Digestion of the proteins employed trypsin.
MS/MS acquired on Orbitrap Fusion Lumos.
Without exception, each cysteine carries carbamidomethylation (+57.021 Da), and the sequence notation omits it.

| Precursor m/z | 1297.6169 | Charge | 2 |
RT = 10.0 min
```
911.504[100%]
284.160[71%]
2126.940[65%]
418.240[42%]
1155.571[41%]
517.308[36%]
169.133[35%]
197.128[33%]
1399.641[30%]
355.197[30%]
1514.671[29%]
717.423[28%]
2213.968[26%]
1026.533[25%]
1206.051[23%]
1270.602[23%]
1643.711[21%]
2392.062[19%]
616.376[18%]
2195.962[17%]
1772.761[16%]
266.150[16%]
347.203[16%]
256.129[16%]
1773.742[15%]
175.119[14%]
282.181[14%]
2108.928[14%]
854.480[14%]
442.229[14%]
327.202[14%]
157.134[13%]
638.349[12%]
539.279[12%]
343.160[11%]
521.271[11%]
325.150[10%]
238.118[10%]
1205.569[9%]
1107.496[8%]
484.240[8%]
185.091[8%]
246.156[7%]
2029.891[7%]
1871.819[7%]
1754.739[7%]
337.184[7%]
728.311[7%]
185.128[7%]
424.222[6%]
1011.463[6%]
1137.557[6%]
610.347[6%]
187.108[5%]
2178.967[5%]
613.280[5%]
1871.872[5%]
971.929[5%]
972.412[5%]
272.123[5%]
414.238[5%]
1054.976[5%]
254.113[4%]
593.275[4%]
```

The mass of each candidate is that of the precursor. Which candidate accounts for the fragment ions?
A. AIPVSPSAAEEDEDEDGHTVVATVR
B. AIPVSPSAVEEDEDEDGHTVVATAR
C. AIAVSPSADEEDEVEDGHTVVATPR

B, namely AIPVSPSAVEEDEDEDGHTVVATAR.

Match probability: 0.99
Fragment matches:
mz,ion
175.119,y1
246.156,y2
347.203,y3
418.240,y4
517.308,y5
616.376,y6
717.423,y7
854.480,y8
911.504,y9
1026.533,y10
1155.571,y11
1270.602,y12
1399.641,y13
1514.671,y14
1643.711,y15
1772.761,y16
1871.819,y17
971.929,y18++
2029.891,y19
2126.940,y20
2213.968,y21
1107.496,y21++
185.128,b2
282.181,b3
1137.557,y11-H2O
1754.739,y16-H2O
2108.928,y20-H2O
1054.976,y20-H2O++
2195.962,y21-H2O
157.134,a2
169.133,internal PV-CO
185.091,internal SP
187.108,internal VS
197.128,internal PV
238.118,internal PSA-H2O
254.113,internal SPS-H2O
256.129,internal PSA
266.150,internal PVS-H2O
272.123,internal SPS
284.160,internal PVS
343.160,internal SPSA
355.197,internal PSAV
484.240,internal PSAVE
539.279,internal PVSPSA
613.280,internal PSAVEE